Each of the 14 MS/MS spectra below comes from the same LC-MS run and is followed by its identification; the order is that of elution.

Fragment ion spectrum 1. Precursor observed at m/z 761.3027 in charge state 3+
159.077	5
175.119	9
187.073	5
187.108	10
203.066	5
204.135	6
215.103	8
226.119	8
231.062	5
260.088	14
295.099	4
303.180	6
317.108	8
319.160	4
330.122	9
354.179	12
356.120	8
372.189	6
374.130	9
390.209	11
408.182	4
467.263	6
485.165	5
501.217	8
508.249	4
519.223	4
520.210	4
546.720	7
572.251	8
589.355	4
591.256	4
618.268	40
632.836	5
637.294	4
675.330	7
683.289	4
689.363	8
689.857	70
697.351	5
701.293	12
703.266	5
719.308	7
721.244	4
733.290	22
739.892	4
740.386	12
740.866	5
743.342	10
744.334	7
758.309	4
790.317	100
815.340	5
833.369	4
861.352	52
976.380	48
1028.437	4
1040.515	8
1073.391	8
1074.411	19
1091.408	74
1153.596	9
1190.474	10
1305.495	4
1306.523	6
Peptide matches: {"EK[+114.0429]M[+15.9949]AEGGSGDVDDAGDC[+125.0477]SGAR": 0.90}
Protein: Armadillo repeat-containing X-linked protein 3 (ARMCX3, Q9UH62)
Organism: Homo sapiens
Observed mass: 2280.886 Da
Assignments:
159.077 → internal EG-CO
175.119 → y1
187.073 → internal EG
187.108 → internal DV-CO
203.066 → internal DD-CO
215.103 → internal DV
231.062 → internal DD
260.088 → internal SGD
303.180 → y3
317.108 → internal GSGD
354.179 → b2-H2O
372.189 → b2
390.209 → y4
501.217 → b3-H2O
519.223 → b3
546.720 → b10²⁺
572.251 → b4-H2O
618.268 → y5
701.293 → b5-H2O
719.308 → b5
733.290 → y6
758.309 → b6-H2O
790.317 → y7
815.340 → b7-H2O
861.352 → y8
976.380 → y9
1028.437 → b10-CH4SO
1073.391 → y10-H2O
1074.411 → b10-H2O
1091.408 → y10
1190.474 → y11
1305.495 → y12
1306.523 → b12

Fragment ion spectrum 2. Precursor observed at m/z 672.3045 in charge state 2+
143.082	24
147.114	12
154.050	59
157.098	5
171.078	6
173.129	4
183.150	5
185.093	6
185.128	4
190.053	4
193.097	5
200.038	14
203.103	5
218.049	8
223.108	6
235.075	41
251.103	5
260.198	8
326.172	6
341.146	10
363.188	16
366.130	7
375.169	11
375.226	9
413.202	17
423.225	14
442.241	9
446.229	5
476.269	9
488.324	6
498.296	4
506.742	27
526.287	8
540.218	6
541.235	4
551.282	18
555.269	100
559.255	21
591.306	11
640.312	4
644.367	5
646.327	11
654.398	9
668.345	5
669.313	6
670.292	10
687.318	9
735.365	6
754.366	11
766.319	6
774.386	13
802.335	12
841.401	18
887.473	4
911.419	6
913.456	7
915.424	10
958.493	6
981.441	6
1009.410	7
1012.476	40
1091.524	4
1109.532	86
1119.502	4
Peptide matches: {"SM[+15.9949]PPLDQPSC[+125.0477]K": 0.90}
Protein: Endophilin-A2 (SH3GL1, Q99961)
Organism: Homo sapiens
Observed mass: 1342.594 Da
Assignments:
147.114 → y1
157.098 → internal PS-CO
171.078 → b2-CH4SO
185.093 → internal PS
235.075 → b2
326.172 → internal PLD
341.146 → internal DQP
375.169 → y2
423.225 → internal PPLD
506.742 → y8²⁺
551.282 → internal PPLDQ
555.269 → y9²⁺
559.255 → y4
670.292 → y5-NH3
687.318 → y5
802.335 → y6
915.424 → y7
1012.476 → y8
1091.524 → y9-H2O
1109.532 → y9

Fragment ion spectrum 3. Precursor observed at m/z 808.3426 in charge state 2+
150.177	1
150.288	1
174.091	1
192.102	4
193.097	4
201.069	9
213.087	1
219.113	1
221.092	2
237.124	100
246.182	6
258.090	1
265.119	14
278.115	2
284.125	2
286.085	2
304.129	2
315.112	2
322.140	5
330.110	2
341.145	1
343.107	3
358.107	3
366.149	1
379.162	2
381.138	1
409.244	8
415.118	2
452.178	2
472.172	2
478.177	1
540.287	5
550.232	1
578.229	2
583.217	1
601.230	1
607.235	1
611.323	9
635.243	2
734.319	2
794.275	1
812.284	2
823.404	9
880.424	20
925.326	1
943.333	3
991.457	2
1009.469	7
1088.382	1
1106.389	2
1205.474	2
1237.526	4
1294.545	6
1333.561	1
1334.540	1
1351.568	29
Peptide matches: {"TYGGC[+125.0477]EGPDAMYVK": 0.90}
Protein: Elongin-C (ELOC, Q15369)
Organism: Homo sapiens
Observed mass: 1614.671 Da
Assignments:
193.097 → internal YG-CO
213.087 → internal PD
221.092 → internal YG
237.124 → a2
246.182 → y2
258.090 → internal GC[+125.0477]-CO
265.119 → b2
278.115 → internal YGG
284.125 → internal EGP
286.085 → internal GC[+125.0477]
304.129 → b3-H2O
322.140 → b3
330.110 → internal C[+125.0477]E-CO
341.145 → internal GPDA
343.107 → internal GGC[+125.0477]
358.107 → internal C[+125.0477]E
366.149 → internal AMY
379.162 → b4
409.244 → y3
540.287 → y4
578.229 → internal PDAMY
611.323 → y5
823.404 → y7
880.424 → y8
991.457 → y9-H2O
1009.469 → y9
1237.526 → y10
1294.545 → y11
1333.561 → y12-H2O
1334.540 → y12-NH3
1351.568 → y12

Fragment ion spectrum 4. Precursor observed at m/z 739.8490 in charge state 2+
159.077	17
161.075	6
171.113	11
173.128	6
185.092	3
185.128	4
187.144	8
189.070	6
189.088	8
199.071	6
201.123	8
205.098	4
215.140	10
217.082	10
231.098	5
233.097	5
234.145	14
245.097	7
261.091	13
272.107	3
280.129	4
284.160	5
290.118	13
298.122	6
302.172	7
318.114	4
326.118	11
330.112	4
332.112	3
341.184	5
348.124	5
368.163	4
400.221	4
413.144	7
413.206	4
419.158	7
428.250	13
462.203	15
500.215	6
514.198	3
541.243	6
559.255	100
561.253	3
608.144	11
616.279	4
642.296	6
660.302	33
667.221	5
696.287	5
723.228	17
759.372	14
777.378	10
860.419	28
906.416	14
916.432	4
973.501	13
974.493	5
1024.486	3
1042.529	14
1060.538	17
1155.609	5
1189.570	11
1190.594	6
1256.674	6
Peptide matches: {"TGMESLTVTPC[+125.0477]SK": 0.90}
Protein: Pre-mRNA-splicing factor ATP-dependent RNA helicase DHX16 (DHX16, O60231)
Organism: Homo sapiens
Observed mass: 1477.683 Da
Assignments:
159.077 → b2
161.075 → internal GM-CO
173.128 → internal SL-CO
187.144 → internal LT-CO
189.070 → internal GM
189.088 → internal ES-CO
199.071 → internal ES-H2O
201.123 → internal SL
215.140 → internal LT
217.082 → internal ES
233.097 → internal ME-CO
234.145 → y2
261.091 → internal ME
272.107 → b3-H2O
284.160 → internal SLT-H2O
290.118 → b3
298.122 → internal PC[+125.0477]-CO
302.172 → internal SLT
318.114 → internal GME
326.118 → internal PC[+125.0477]
330.112 → internal MES-H2O
348.124 → internal MES
419.158 → b4
462.203 → y3
514.198 → internal TPC[+125.0477]S
541.243 → y4-H2O
559.255 → y4
642.296 → y5-H2O
660.302 → y5
759.372 → y6
860.419 → y7
973.501 → y8
1042.529 → y9-H2O
1060.538 → y9
1189.570 → y10

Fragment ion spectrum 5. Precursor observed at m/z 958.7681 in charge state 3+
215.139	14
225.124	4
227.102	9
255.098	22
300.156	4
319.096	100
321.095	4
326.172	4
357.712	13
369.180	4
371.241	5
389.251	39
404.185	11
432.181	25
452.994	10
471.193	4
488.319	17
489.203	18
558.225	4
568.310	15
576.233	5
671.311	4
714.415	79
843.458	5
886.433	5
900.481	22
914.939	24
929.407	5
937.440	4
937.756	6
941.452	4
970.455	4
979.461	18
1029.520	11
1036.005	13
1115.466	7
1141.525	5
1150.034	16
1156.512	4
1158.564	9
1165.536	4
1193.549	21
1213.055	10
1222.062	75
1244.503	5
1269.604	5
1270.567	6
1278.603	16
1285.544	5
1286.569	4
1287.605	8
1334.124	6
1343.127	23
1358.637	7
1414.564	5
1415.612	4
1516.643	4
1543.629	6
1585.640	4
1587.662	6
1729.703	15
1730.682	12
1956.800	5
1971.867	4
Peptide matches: {"[+42.0106]-M[+15.9949]ELGSC[+125.0477]LEGGREAAEEEGEPEVK[+114.0429]K": 0.90}
Protein: Tyrosyl-DNA phosphodiesterase 2 (TDP2, O95551)
Organism: Homo sapiens
Observed mass: 2873.282 Da
Assignments:
227.102 → internal EP
255.098 → b2-CH4SO
300.156 → internal ELG
319.096 → b2
326.172 → internal PEV
357.712 → y5²⁺
371.241 → y2-H2O
389.251 → y2
404.185 → a3
432.181 → b3
471.193 → b4-H2O
488.319 → y3
489.203 → b4
558.225 → b5-H2O
568.310 → internal PEVK[+114.0429]
576.233 → b5
671.311 → y11-NH3²⁺
714.415 → y5
843.458 → y6
886.433 → y15²⁺
900.481 → y7
914.939 → y16²⁺
970.455 → y17-H2O²⁺
979.461 → y17²⁺
1029.520 → y8
1036.005 → y18²⁺
1150.034 → y19²⁺
1158.564 → y9
1193.549 → y20²⁺
1213.055 → y21-H2O²⁺
1222.062 → y21²⁺
1269.604 → y10-H2O
1270.567 → y10-NH3
1278.603 → y22²⁺
1287.605 → y10
1334.124 → y23-H2O²⁺
1343.127 → y23²⁺
1358.637 → y11
1516.643 → b13
1587.662 → b14
1956.800 → b17-H2O

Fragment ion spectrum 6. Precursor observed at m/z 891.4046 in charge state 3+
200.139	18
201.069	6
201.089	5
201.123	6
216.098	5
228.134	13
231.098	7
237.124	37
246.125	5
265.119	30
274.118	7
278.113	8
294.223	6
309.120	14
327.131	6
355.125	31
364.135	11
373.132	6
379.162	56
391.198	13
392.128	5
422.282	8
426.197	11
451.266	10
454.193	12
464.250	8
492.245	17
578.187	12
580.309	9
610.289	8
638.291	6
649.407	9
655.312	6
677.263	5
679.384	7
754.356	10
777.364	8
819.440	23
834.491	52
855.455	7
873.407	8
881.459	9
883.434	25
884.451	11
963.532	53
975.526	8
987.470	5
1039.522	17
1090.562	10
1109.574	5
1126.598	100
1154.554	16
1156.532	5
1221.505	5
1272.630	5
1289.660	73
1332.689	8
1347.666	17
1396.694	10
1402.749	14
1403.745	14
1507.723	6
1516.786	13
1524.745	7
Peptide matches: {"EAGDVC[+125.0477]YADVQK[+114.0429]DGVGM[+15.9949]VEYLR": 0.90}
Protein: Serine/arginine-rich splicing factor 9 (SRSF9, Q13242)
Organism: Homo sapiens
Observed mass: 2671.192 Da
Assignments:
201.089 → b2
355.125 → b4-H2O
373.132 → b4
451.266 → y3
454.193 → b5-H2O
580.309 → y4
679.384 → y5
754.356 → y12-NH3²⁺
819.440 → y7-CH4SO
883.434 → y7
975.526 → y9-CH4SO
1039.522 → y9
1154.554 → y10
1332.689 → y11-CH4SO
1396.694 → y11
1507.723 → y12-NH3
1524.745 → y12

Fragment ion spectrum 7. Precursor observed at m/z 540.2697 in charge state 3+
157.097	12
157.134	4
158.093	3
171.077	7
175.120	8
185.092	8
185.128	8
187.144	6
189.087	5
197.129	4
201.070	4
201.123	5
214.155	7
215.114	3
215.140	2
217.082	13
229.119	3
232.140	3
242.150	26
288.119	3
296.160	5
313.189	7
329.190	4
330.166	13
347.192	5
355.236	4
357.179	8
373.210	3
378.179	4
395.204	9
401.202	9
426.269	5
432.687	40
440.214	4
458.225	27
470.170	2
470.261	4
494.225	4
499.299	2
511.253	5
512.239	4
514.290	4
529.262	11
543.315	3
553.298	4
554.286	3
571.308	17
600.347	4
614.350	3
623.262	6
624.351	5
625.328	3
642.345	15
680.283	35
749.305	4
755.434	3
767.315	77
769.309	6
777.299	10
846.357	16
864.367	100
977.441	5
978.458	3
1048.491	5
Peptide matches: {"TDIQIALPSGC[+125.0477]YGR": 0.90}
Protein: Deoxyuridine 5'-triphosphate nucleotidohydrolase, mitochondrial (DUT, P33316)
Organism: Homo sapiens
Observed mass: 1617.787 Da
Assignments:
157.097 → internal PS-CO
157.134 → internal IA-CO
158.093 → y1-NH3
175.120 → y1
185.092 → internal PS
185.128 → internal IA
189.087 → a2
201.123 → internal DI-CO
214.155 → internal IQ-CO
215.114 → y2-NH3
217.082 → b2
229.119 → internal DI
232.140 → y2
242.150 → internal IQ
313.189 → internal QIA
330.166 → b3
355.236 → internal IQI
357.179 → internal DIQ
378.179 → y3-NH3
395.204 → y3
426.269 → internal IQIA
432.687 → y7²⁺
440.214 → b4-H2O
458.225 → b4
470.170 → internal PSGC[+125.0477]
470.261 → internal DIQI
543.315 → a5
553.298 → b5-H2O
554.286 → b5-NH3
571.308 → b5
614.350 → a6
623.262 → y4
642.345 → b6
680.283 → y5
749.305 → y6-H2O
755.434 → b7
767.315 → y6
846.357 → y7-H2O
864.367 → y7
1048.491 → y9

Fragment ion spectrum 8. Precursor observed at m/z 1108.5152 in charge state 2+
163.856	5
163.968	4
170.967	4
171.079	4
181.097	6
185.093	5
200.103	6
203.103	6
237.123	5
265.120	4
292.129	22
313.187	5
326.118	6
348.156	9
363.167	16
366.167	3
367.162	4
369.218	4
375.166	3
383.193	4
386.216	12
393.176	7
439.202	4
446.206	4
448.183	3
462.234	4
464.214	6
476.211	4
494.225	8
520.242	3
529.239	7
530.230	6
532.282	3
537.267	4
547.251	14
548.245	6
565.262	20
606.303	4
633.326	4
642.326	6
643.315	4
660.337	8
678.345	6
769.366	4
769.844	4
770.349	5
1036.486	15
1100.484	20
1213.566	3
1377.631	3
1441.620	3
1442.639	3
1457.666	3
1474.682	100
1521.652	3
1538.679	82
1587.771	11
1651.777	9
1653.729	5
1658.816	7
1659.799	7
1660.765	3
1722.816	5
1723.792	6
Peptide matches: {"TTYQALPC[+125.0477]LPSM[+15.9949]YGYPNR": 0.90}
Protein: Coatomer subunit alpha (COPA, P53621)
Organism: Homo sapiens
Observed mass: 2215.016 Da
Assignments:
185.093 → b2-H2O
200.103 → internal QA
203.103 → b2
237.123 → internal TY-CO
265.120 → internal TY
292.129 → internal YQ
313.187 → internal QAL
326.118 → internal PC[+125.0477]
348.156 → b3-H2O
363.167 → internal YQA
366.167 → b3
375.166 → internal YPN
386.216 → y3
393.176 → internal TYQ
439.202 → internal LPC[+125.0477]
464.214 → internal TYQA
476.211 → b4-H2O
494.225 → b4
537.267 → a5
547.251 → b5-H2O
548.245 → b5-NH3
565.262 → b5
606.303 → y5
660.337 → b6-H2O
678.345 → b6
769.366 → y6
769.844 → y12²⁺
770.349 → y12²⁺ isotope
1036.486 → y9-CH4SO
1100.484 → y9
1213.566 → y10
1377.631 → y11-CH4SO
1441.620 → y11
1474.682 → y12-CH4SO
1521.652 → y12-NH3
1538.679 → y12
1587.771 → y13-CH4SO
1651.777 → y13
1722.816 → y14

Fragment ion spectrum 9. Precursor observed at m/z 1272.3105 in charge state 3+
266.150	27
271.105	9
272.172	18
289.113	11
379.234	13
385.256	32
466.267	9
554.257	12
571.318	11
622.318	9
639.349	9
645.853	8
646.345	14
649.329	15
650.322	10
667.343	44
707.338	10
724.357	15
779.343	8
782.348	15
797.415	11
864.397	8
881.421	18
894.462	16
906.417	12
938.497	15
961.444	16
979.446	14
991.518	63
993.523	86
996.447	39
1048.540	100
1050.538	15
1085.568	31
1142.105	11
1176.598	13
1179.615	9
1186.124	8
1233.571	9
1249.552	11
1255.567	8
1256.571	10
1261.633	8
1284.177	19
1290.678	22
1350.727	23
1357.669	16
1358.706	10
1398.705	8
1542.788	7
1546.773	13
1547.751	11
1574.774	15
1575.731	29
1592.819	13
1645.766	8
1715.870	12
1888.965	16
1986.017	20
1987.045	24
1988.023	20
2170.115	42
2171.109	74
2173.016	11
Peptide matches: {"SNSPPALGPEAC[+125.0477]PVSLPSPPEASTLK[+114.0429]GPPPEADLPR": 0.90}
Protein: Sharpin (SHARPIN, Q9H0F6)
Organism: Homo sapiens
Observed mass: 3813.910 Da
Assignments:
266.150 → internal PPA
271.105 → b3-H2O
272.172 → y2
289.113 → b3
379.234 → internal PPAL
385.256 → y3
554.257 → b6
571.318 → y5
639.349 → a7
645.853 → y11²⁺
649.329 → b7-H2O
650.322 → b7-NH3
667.343 → b7
707.338 → b8-NH3
724.357 → b8
797.415 → y7
894.462 → y8
991.518 → y9
993.523 → y18²⁺
1048.540 → y10
1085.568 → y20²⁺
1142.105 → y21²⁺
1176.598 → y22-H2O²⁺
1249.552 → b12
1290.678 → y11
1574.774 → y29²⁺
1645.766 → b16
1888.965 → y17
1986.017 → y18
2170.115 → y20
2171.109 → y20 isotope

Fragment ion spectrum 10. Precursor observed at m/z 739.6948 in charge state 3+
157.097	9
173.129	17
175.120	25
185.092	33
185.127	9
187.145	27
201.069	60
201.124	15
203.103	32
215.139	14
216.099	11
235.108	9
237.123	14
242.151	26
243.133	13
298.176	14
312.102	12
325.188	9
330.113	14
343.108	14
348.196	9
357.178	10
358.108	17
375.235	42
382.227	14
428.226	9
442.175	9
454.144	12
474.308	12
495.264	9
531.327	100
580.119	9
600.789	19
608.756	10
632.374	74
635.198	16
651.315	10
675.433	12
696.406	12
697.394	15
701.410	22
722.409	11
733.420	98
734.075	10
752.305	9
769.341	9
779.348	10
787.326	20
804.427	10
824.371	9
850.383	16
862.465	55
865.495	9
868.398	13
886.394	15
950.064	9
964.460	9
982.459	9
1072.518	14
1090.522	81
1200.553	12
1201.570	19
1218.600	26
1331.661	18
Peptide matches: {"TTLENC[+125.0477]VLQC[+125.0477]ETTGVTVR": 0.90}
Protein: SHC SH2 domain-binding protein 1 (SHCBP1, Q8NEM2)
Organism: Homo sapiens
Observed mass: 2216.063 Da
Assignments:
157.097 → internal GV
173.129 → internal VT-CO
175.120 → y1
185.092 → b2-H2O
187.145 → internal TL-CO
201.124 → internal VT
203.103 → b2
215.139 → internal TL
242.151 → internal LQ
243.133 → internal LE
298.176 → b3-H2O
330.113 → internal C[+125.0477]E-CO
343.108 → internal NC[+125.0477]
357.178 → internal LEN
358.108 → internal C[+125.0477]E
375.235 → y3
442.175 → internal NC[+125.0477]V
474.308 → y4
531.327 → y5
600.789 → y10-H2O²⁺
632.374 → y6
733.420 → y7
787.326 → b6
862.465 → y8
868.398 → b7-H2O
886.394 → b7
982.459 → b8-NH3
1072.518 → y9-H2O
1090.522 → y9
1200.553 → y10-H2O
1201.570 → y10-NH3
1218.600 → y10
1331.661 → y11

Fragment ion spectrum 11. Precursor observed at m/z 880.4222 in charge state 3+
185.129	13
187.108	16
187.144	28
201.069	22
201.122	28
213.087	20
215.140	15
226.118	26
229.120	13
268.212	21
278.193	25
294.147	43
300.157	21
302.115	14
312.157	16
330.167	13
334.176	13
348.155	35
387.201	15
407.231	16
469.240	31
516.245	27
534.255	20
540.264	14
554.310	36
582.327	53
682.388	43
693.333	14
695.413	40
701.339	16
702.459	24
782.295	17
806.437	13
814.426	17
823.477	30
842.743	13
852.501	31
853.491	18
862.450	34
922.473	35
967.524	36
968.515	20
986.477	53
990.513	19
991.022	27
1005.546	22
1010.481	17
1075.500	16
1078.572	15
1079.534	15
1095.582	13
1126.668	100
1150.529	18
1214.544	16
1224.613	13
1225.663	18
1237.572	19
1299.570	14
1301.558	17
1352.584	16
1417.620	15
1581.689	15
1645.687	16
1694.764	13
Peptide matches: {"GLEPEK[+114.0429]IIGATDSC[+125.0477]GDLM[+15.9949]FLM[+15.9949]K": 0.90}
Protein: Chromobox protein homolog 5 (CBX5, P45973)
Organism: Homo sapiens
Observed mass: 2638.245 Da
Assignments:
294.147 → y2
300.157 → b3
407.231 → y3
554.310 → y4
701.339 → y5
814.426 → y6
922.473 → y8-CH4SO
986.477 → y8
1150.529 → y9-CH4SO
1214.544 → y9
1237.572 → y10-CH4SO
1301.558 → y10
1352.584 → y11-CH4SO
1645.687 → y14

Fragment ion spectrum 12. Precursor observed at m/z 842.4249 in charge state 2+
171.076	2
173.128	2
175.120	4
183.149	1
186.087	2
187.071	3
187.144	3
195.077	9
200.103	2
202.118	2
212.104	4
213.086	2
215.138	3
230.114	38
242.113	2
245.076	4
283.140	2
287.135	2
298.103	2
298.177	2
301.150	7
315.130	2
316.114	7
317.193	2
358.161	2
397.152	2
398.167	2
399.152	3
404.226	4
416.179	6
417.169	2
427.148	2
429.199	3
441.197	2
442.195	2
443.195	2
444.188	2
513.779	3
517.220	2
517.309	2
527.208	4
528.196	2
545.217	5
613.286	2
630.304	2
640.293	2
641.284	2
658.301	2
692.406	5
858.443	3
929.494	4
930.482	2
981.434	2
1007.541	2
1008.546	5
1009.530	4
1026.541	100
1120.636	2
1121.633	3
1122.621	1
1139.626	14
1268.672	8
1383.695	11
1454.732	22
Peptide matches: {"TQADELPAC[+125.0477]LLSAAR": 0.90}
Protein: Serine/threonine-protein kinase A-Raf (ARAF, P10398)
Organism: Homo sapiens
Observed mass: 1682.835 Da
Assignments:
175.120 → y1
187.071 → internal AD
200.103 → internal QA
202.118 → a2
212.104 → b2-H2O
213.086 → b2-NH3
230.114 → b2
245.076 → internal DE
283.140 → b3-H2O
298.103 → internal ADE-H2O
301.150 → b3
315.130 → internal QAD
316.114 → internal ADE
317.193 → y3
358.161 → internal DEL
397.152 → internal PAC[+125.0477]
398.167 → b4-H2O
399.152 → b4-NH3
404.226 → y4
416.179 → b4
429.199 → internal ADEL
513.779 → y9²⁺
517.309 → y5
527.208 → b5-H2O
528.196 → b5-NH3
545.217 → b5
640.293 → b6-H2O
641.284 → b6-NH3
658.301 → b6
858.443 → y7
929.494 → y8
1008.546 → y9-H2O
1009.530 → y9-NH3
1026.541 → y9
1121.633 → y10-H2O
1139.626 → y10
1268.672 → y11
1383.695 → y12
1454.732 → y13

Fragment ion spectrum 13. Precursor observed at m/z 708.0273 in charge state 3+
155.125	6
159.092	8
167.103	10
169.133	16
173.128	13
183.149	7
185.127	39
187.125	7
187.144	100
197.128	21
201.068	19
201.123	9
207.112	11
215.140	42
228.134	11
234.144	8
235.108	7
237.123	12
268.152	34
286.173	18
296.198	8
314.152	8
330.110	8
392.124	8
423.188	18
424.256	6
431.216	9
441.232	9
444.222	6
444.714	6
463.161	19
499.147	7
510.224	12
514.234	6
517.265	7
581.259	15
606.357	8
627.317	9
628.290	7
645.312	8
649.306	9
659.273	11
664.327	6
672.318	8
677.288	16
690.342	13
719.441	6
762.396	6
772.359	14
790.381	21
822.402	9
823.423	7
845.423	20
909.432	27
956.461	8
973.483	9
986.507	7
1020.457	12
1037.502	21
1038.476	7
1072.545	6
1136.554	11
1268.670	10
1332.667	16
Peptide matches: {"TLAYC[+125.0477]IPVVQSLQAM[+15.9949]ESK": 0.90}
Protein: ATP-dependent DNA helicase DDX31 (DDX31, Q9H8H2)
Organism: Homo sapiens
Observed mass: 2121.060 Da
Assignments:
173.128 → internal SL-CO
185.127 → internal LA
187.144 → a2
197.128 → b2-H2O
201.123 → internal SL
207.112 → internal AY-CO
215.140 → b2
228.134 → internal VQ
234.144 → y2
235.108 → internal AY
286.173 → b3
296.198 → internal PVV
392.124 → internal YC[+125.0477]
424.256 → internal PVVQ
463.161 → internal AYC[+125.0477]
510.224 → y4
581.259 → y5
659.273 → b5-H2O
677.288 → b5
772.359 → b6-H2O
790.381 → b6
822.402 → y7
909.432 → y8
986.507 → b8
1020.457 → y9-NH3
1037.502 → y9
1136.554 → y10
1332.667 → y12

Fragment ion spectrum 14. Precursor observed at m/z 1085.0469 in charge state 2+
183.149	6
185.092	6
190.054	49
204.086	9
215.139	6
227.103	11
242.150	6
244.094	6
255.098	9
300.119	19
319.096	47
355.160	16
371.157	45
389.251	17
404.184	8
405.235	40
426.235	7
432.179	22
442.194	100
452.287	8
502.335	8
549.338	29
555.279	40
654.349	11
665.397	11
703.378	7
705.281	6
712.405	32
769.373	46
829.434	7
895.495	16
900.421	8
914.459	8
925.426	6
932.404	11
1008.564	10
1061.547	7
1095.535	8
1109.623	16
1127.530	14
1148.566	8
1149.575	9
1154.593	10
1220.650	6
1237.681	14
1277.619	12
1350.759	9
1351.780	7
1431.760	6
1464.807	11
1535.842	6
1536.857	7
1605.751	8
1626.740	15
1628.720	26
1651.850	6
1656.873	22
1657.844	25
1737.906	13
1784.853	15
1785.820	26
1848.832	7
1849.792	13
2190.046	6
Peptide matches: {"(+42.01)-M(+15.99)ELSDANLQTLTEYLK(+114.04)K": 0.95}
Share of listed intensity explained: 29%
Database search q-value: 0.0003
Protein: Exportin-2 (CSE1L, P55060)
Organism: Homo sapiens
Observed mass: 2168.079 Da
Stretches of unproven order: S4-D5, T12-E13, K16-K17
Assignments:
190.054 → b1
255.098 → b2-CH4SO
319.096 → b2
389.251 → y2
404.184 → a3
432.179 → b3
502.335 → y3
665.397 → y4
705.281 → b6
895.495 → y6
932.404 → b8
1008.564 → y7
1109.623 → y8
1220.650 → y9-NH3
1237.681 → y9
1350.759 → y10
1464.807 → y11
1535.842 → y12
1536.857 → y12 isotope
1737.906 → y14

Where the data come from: This sample is of Homo sapiens origin. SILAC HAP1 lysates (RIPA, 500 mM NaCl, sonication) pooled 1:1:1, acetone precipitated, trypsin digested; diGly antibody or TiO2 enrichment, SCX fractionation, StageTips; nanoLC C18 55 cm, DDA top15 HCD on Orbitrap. Recorded for this sample: strain: HAP1; material: cells; dose: 5 µM; time: 4 hours; extract: diGly (ubiquitin remnant) peptide enrichment. Proteins were subjected to digestion with trypsin. Instrument used: Q Exactive Plus. Fragmentation used: HCD.